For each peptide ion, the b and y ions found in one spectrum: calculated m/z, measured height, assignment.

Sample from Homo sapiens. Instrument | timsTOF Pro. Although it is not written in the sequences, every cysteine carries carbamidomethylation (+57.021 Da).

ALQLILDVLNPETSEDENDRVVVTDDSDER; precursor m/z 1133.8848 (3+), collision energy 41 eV
1544.234 : 0.31 (y27²⁺),
1431.150 : 0.23 (y25²⁺),
1267.560 : 0.76 (y22²⁺),
1211.018 : 0.25 (y21²⁺),
1183.098 : 0.41 (b21²⁺),
1153.996 : 0.26 (y20²⁺),
1133.563 : 1.00 (b20²⁺),
1093.662 : 0.15 (b10),
866.535 : 0.25 (b8),
652.439 : 0.56 (b6),
539.355 : 0.25 (b5),
426.271 : 0.35 (b4),
313.187 : 0.33 (b3)

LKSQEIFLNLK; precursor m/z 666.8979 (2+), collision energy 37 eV
1219.704 : 0.08 (y10),
1091.609 : 0.88 (y9),
1004.578 : 0.48 (y8),
959.556 : 0.71 (b8),
876.519 : 0.69 (y7),
846.472 : 0.45 (b7),
747.476 : 0.69 (y6),
699.404 : 0.43 (b6),
634.392 : 0.35 (y5),
586.320 : 0.14 (b5),
487.324 : 0.62 (y4),
374.240 : 0.51 (y3),
242.186 : 1.00 (b2)

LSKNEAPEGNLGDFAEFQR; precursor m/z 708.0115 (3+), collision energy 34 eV
1210.606 : 0.34 (b12),
1082.526 : 0.29 (y9),
1040.501 : 0.45 (b10),
969.442 : 0.47 (y8),
926.458 : 0.67 (b9),
912.421 : 0.44 (y7),
840.387 : 0.41 (y15²⁺),
797.394 : 0.35 (y6),
740.347 : 0.54 (y13²⁺),
736.854 : 0.99 (b14²⁺),
650.326 : 0.36 (y5),
643.341 : 0.85 (b6),
598.788 : 0.84 (y10²⁺),
579.289 : 0.39 (y4),
577.296 : 0.36 (b11²⁺),
572.304 : 0.34 (b5),
520.754 : 1.00 (b10²⁺),
450.246 : 0.52 (y3)

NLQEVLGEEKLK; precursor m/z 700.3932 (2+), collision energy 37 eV
1172.652 : 0.19 (y10),
1044.594 : 0.51 (y9),
915.551 : 0.60 (y8),
816.483 : 0.86 (y7),
703.398 : 1.00 (y6),
697.388 : 0.67 (b6),
646.377 : 0.46 (y5),
584.304 : 0.77 (b5),
517.334 : 0.61 (y4),
485.235 : 0.68 (b4),
388.292 : 0.98 (y3),
356.193 : 0.89 (b3)

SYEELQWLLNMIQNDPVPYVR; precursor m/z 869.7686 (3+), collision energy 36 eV
1162.578 : 0.17 (b9),
1049.494 : 0.27 (b8),
959.495 : 0.96 (y8),
936.410 : 0.24 (b7),
750.330 : 0.87 (b6),
730.425 : 0.48 (y6),
534.303 : 1.00 (y4),
437.251 : 0.47 (y3)

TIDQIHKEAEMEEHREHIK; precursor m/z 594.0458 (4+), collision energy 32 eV
1057.490 : 0.42 (b17²⁺),
948.501 : 0.59 (y7),
901.934 : 0.18 (y14²⁺),
833.404 : 0.54 (y13²⁺),
769.357 : 1.00 (y12²⁺),
539.275 : 0.84 (y8²⁺),
458.225 : 0.54 (b4),
410.233 : 0.63 (y6²⁺),
330.166 : 0.54 (b3)

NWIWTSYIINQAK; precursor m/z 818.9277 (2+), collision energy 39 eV
1336.726 : 0.22 (y11),
1223.642 : 0.56 (y10),
1064.520 : 0.46 (b8),
1037.563 : 0.19 (y9),
936.515 : 0.49 (y8),
849.483 : 0.27 (y7),
701.341 : 0.34 (b5),
686.420 : 0.22 (y6),
600.293 : 0.46 (b4),
573.336 : 0.45 (y5),
460.251 : 0.35 (y4),
414.214 : 1.00 (b3),
301.130 : 0.73 (b2)

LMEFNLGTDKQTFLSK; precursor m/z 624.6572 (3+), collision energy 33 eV
1237.679 : 0.37 (y11),
1124.595 : 0.26 (y10),
879.940 : 0.22 (y15²⁺),
814.420 : 1.00 (y14²⁺),
723.404 : 0.55 (y6),
619.343 : 0.43 (y11²⁺),
595.345 : 0.49 (y5),
374.174 : 0.55 (b3)

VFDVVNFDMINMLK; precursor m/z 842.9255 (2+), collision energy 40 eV
1224.612 : 0.72 (y10),
1125.543 : 0.51 (y9),
1067.487 : 0.52 (b9),
864.432 : 0.57 (y7),
821.419 : 0.53 (b7),
749.405 : 1.00 (y6),
618.364 : 0.87 (y5),
560.308 : 0.88 (b5),
505.280 : 0.79 (y4),
461.239 : 0.57 (b4),
362.171 : 0.79 (b3)